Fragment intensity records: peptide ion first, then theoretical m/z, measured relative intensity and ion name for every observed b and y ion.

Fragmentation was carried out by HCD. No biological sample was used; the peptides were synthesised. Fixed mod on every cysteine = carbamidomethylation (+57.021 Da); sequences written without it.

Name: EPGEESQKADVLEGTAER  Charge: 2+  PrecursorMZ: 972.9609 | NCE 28
175.119 91 y1
533.268 272 y5
662.310 91 y6
702.360 91 y13²⁺
766.881 182 y14²⁺
775.394 182 y7
859.913 545 y16²⁺
874.463 272 y8
908.440 999 y17²⁺
989.490 272 y9
1060.527 363 y10
1188.622 182 y11

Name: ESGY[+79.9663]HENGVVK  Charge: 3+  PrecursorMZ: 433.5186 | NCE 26
147.113 200 y1
217.082 10 b2
246.181 180 y2
345.250 30 y3
391.711 80 y7²⁺
402.271 140 y4
477.653 30 b8²⁺
513.226 170 y8²⁺
516.314 60 y5
541.737 999 y9²⁺
585.253 330 y10²⁺
645.357 60 y6
782.416 20 y7

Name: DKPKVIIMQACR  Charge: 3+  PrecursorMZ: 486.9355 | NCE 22
244.129 166 b2
333.147 166 y5²⁺
341.218 83 b6²⁺
397.760 166 b7²⁺
406.187 250 y3
463.281 166 b8²⁺
534.245 500 y4
608.339 999 y10²⁺
665.286 500 y5
681.429 166 b6
778.370 83 y6
794.513 166 b7